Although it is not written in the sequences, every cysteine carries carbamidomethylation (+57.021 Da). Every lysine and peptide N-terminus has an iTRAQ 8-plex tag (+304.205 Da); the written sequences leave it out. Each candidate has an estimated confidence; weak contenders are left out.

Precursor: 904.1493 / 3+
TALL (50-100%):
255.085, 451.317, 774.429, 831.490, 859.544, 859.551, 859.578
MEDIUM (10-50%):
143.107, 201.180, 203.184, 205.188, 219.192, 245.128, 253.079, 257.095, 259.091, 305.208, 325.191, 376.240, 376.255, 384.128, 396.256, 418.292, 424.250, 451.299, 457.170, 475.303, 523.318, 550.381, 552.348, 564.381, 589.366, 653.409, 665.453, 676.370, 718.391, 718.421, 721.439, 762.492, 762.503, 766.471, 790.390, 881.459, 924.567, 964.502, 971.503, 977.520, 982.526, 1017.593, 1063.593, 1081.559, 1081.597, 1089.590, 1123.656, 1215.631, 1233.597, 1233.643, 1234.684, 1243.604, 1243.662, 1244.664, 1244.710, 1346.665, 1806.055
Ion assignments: [(451.317, "y1+"), (766.471, "y4+"), (982.526, "b6+"), (1081.597, "b7+"), (1244.664, "b8+"), (676.370, "y9-H2O++"), (964.502, "b6-H2O+"), (1063.593, "b7-H2O+")]
Top hit: YQVEGTVYPFVEDISEVK (probable)
Modifications: only the fixed ones | Formula: C111[13C]14H192N26[15N]2O38 | Monoisotopic mass: 2709.4363 Da | Error: -3.8 ppm | Bond coverage: 5 of 17 | Species: Felis catus | Measured neutral mass: 2709.426 Da | Order not shown by the fragments: Y1-T6, P9-I14, S15-V17

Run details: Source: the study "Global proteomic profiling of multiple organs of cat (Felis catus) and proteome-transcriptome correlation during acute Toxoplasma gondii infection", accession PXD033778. The sample was prepared from Felis catus. Sample conditions: time: 7 days post-infection. Peptides were generated by digestion with trypsin. Data acquired on TripleTOF 5600.